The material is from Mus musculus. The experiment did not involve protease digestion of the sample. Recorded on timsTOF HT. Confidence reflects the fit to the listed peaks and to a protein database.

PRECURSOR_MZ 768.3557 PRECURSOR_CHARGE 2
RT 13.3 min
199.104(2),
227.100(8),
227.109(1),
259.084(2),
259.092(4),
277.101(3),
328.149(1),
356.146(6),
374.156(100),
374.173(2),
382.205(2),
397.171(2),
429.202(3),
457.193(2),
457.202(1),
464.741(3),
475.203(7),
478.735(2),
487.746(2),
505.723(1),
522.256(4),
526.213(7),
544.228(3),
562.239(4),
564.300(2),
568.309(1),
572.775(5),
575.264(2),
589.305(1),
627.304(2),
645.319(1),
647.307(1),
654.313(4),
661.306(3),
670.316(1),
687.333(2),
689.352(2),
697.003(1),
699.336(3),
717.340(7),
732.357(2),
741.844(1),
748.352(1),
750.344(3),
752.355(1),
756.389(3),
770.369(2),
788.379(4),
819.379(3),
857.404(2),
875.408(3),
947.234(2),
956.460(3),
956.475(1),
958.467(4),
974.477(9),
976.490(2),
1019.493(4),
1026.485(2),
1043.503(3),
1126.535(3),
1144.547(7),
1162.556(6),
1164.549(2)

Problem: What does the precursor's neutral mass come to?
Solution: 1534.697 Da; that is (m/z − 1.00728) times 2.

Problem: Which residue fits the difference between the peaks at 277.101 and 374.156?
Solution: Gap: 97.055 | Match: proline (P) | Residue mass: 97.053

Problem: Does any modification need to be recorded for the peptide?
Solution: Yes, modified as follows: acetylation on the N-terminus.

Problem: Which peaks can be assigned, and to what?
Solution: 277.101 = y2 | 374.156 = y3 | 475.203 = y4 | 562.239 = y5 | 661.306 = y6 | 819.379 = y8 | 717.340 = b7 | 788.379 = b8 | 875.408 = b9 | 974.477 = b10 | 487.746 = b10(2+) | 1162.556 = b12 | 259.092 = y2-H2O | 356.146 = y3-H2O | 457.193 = y4-H2O | 544.228 = y5-H2O | 382.205 = b4-H2O | 699.336 = b7-H2O | 770.369 = b8-H2O | 857.404 = b9-H2O | 429.202 = b9-H2O(2+) | 956.475 = b10-H2O | 478.735 = b10-H2O(2+) | 1043.503 = b11-H2O | 522.256 = b11-H2O(2+) | 1144.547 = b12-H2O | 572.775 = b12-H2O(2+) | 328.149 = int(TPE)

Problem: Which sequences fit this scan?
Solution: (ac)-TGKATSEASVSTPEE
Chance of being right: 0.98

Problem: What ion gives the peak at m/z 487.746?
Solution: m/z 487.746, ion b10(2+), the first 10 residues (TGKATSEASV), charge 2+.

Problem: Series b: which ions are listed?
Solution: b7, b8, b9, b10 and b12.

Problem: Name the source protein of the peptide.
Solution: Myosin-binding protein H (Mybph, P70402), residues 2 to 16.